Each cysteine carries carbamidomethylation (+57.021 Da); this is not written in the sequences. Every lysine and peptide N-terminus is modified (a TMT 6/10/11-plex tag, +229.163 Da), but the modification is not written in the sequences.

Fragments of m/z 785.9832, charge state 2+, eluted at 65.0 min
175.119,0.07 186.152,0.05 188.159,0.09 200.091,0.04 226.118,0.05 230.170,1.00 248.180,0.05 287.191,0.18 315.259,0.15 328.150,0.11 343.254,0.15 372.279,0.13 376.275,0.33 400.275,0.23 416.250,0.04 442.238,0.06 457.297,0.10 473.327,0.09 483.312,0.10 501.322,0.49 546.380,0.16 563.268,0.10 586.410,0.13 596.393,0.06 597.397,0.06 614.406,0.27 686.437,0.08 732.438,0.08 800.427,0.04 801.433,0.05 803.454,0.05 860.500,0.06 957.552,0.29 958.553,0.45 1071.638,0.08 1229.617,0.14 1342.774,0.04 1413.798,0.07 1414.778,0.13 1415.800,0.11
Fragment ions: 230.170 = cleaved tag; 501.322 = b3; 376.275 = y1; 957.552 = y8; 614.406 = b4; 400.275 = b2; 287.191 = b1; 546.380 = y3; 586.410 = a4; 372.279 = a2; 483.312 = b3-H2O; 473.327 = a3; 732.438 = y5; 860.500 = y7; 596.393 = b4-H2O; 226.118 = PGA internal
Assignment: GLTLPGAGEGIK (99%)
Modifications: only the fixed ones
Monoisotopic mass: 1569.9496 Da
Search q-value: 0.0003
Organism: Mus musculus
Order not shown by the fragments: G6-A7, G8-E9, G10-I11

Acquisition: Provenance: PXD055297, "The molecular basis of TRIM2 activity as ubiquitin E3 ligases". Species listed for the study: Homo sapiens and Mus musculus. Experimental condition: method: TMT isobaric labelling, high pH reversed-phase fractionation, nanoLC-MS/MS DDA; fraction: fraction 3. Protease for the digest: trypsin. Fragmentation type: HCD.